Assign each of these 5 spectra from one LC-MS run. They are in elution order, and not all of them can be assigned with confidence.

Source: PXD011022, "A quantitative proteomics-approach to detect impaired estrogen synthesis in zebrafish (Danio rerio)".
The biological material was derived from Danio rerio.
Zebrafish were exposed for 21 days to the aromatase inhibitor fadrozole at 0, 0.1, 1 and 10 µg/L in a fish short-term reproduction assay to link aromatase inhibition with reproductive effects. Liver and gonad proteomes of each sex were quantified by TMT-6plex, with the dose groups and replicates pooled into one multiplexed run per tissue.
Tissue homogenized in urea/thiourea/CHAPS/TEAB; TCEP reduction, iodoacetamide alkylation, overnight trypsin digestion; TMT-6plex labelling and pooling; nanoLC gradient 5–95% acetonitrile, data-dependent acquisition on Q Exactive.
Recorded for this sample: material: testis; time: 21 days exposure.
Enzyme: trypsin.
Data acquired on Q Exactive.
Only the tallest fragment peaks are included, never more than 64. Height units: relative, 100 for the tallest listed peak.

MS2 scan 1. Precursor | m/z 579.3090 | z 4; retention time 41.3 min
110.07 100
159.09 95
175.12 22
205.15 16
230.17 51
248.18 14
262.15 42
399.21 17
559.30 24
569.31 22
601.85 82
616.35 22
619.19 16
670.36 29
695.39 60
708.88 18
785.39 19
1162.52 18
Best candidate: [TMT6plex]-FSTGANRPGIWIDTGIHSR [0.55]; else [TMT6plex]-FSTGANRPGIWIDTGLHSR [0.35]
The sequence fits with Ile and with Leu.
Peak identities for the first candidate: y1 175.12; y2 262.15; y3 399.21; y5 569.31; y6 670.36; y7 785.39; b9++ 559.30; b11++ 708.88; imm. H 110.07; imm. W 159.09; intact tag 230.17

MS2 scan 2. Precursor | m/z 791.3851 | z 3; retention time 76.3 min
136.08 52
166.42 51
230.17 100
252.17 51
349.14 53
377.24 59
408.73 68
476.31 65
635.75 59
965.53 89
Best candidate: [TMT6plex]-FVINFDYPNNSEDYIHR [0.60]
Peak identities: b1 377.24; b2 476.31; b6 965.53; imm. Y 136.08; intact tag 230.17

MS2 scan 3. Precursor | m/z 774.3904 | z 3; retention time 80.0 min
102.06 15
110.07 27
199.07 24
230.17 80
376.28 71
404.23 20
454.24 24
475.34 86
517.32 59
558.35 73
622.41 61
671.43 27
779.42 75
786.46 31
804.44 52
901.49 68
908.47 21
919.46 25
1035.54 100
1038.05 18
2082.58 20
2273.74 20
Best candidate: [TMT6plex]-LGGTIDDC[Carbamidomethyl]ELVDGMVLTQR [0.90]
Elemental formula: C94[13C]4H166N25[15N]O34S2; Monoisotopic mass: 2320.1606 Da; Bonds covered: 7 of 18; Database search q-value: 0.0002; Residues whose order the peaks leave open: L1-T4, C8-V11, G13-L16, T17-R19
Peak identities: y3 404.23; y7 804.44; y8 919.46; b4 558.35; b5 671.43; b6 786.46; b7 901.49; imm. E 102.06; intact tag 230.17

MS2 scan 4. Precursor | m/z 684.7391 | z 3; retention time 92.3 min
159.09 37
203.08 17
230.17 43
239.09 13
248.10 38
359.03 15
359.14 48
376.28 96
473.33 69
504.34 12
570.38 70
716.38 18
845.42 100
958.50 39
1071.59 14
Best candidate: [TMT6plex]-QQTEEILNAILPPK[TMT6plex] [0.99]
Elemental formula: C87[13C]8H160N20[15N]2O27; Monoisotopic mass: 2051.2032 Da; Bonds covered: 7 of 13; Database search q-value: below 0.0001; Residues whose order the peaks leave open: Q1-E4, N8-L11
Peak identities: y1 376.28; y2 473.33; y3 570.38; b4 716.38; b5 845.42; b6 958.50; b7 1071.59; intact tag 230.17

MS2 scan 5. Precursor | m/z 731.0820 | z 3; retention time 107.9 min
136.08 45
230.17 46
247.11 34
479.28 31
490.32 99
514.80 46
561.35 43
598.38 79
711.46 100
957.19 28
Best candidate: [TMT6plex]-LPGTIYTAAAEIEAAGGK[TMT6plex] [0.60]
Peak identities: y3 490.32; y4 561.35; b4 598.38; b5 711.46; imm. Y 136.08; intact tag 230.17